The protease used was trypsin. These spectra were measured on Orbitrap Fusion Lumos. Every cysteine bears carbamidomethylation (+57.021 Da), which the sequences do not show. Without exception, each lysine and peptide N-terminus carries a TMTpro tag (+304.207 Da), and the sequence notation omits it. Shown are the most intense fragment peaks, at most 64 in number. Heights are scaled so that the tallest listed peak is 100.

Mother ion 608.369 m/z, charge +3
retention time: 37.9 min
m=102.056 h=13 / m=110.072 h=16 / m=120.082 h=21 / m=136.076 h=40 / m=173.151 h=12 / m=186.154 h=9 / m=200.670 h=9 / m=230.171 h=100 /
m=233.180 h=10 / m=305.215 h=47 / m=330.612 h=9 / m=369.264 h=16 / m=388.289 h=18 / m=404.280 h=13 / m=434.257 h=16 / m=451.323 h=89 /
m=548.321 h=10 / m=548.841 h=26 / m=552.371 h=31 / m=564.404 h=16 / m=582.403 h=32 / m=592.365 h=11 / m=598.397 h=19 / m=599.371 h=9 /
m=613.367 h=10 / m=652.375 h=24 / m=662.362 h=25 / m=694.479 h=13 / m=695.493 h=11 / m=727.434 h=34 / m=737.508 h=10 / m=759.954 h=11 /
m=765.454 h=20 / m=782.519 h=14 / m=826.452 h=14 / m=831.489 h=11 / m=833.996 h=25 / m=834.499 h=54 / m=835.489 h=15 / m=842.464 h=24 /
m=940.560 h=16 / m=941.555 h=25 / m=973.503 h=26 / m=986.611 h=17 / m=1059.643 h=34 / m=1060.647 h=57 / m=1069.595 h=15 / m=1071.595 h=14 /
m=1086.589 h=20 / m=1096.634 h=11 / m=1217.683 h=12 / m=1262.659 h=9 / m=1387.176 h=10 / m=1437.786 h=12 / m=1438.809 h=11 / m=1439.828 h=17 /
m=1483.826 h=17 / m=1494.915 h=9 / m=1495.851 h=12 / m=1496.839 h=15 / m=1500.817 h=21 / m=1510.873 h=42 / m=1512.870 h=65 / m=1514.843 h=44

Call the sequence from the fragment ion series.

The precursor at m/z 608.369 with charge 3+ has a neutral mass of 1822.085 Da.

y series, reading in from the C-terminus, initial value water plus a proton (19.018):
y1 451.323: +432.305 = K(+304.21)
y2 598.397: +147.074 = F
y3 727.434: +129.037 = E
y4 842.464: +115.030 = D
y5 973.503: +131.039 = M
y6 1086.589: +113.086 = L/I
Delta (MH+ - last y): 736.50 = K(+304.21) with the terminal +304.21

The peptide that matches is KIMDEFK, with a calculated mass of 1822.084 Da. The masses do not tell L from I, so that choice is not read from the ladders.

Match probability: 99%
Annotation: 102.056 imm. E | 120.082 imm. F | 305.215 intact tag | 369.264 b1++ | 451.323 y1+ | 548.841 b4++ | 598.397 y2+ | 613.367 b5++ | 727.434 y3+ | 842.464 y4+ | 973.503 y5+ | 1086.589 y6+